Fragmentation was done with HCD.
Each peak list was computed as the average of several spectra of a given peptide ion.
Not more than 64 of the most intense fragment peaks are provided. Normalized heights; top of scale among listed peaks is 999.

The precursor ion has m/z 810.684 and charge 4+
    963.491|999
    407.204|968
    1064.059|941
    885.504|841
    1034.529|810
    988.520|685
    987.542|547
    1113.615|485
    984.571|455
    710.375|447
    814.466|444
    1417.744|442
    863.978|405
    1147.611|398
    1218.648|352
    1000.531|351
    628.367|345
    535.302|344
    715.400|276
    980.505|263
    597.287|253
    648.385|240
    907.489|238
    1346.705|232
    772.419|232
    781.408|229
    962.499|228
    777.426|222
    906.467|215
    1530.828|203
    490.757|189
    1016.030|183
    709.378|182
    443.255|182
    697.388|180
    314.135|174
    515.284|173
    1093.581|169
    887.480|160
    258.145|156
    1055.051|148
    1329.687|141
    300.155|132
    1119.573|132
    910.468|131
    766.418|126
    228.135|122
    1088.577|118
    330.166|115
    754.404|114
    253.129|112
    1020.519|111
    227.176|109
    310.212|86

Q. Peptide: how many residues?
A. Its length is 32 residues.

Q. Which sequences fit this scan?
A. GKTDLISVAVEPTDSPVIAQALAGEEIKPGPH (very high, 99%)

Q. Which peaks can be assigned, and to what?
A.
ion	m/z
internal LI	227.176
y2	253.129
b5^2	258.145
internal AVE	300.155
internal PVI	310.212
internal PTD	314.135
internal TDL	330.166
y4	407.204
b9^2	443.255
b5	515.284
y5	535.302
internal PTDSPV	597.287
b6	628.367
y6	648.385
b7-H2O	697.388
y14^2	709.378
b7	715.400
y7	777.426
b8	814.466
y17^2	863.978
b9	885.504
y8	906.467
y18^2	907.489
y9	963.491
b10	984.571
y10	1034.529
y21-H2O^2	1055.051
y21^2	1064.059
b11	1113.615
y22-H2O^2	1119.573
y11	1147.611
y12	1218.648
y13-NH3	1329.687
y13	1346.705
y14	1417.744
y15	1530.828

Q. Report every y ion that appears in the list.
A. y2, y4, y5, y6, y7, y8, y9, y10, y11, y12, y13, y14, y15, y17, y18 and y21.

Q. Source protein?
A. Cysteine synthase A (cysK, P0ABK5), residues 194 to 225.

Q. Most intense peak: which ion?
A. m/z: 963.491 | Ion: y9 | Description: the last 9 residues (GEEIKPGPH), charge 1+

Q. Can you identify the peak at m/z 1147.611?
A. m/z 1147.611 = y11; the last 11 residues (LAGEEIKPGPH), charge 1+.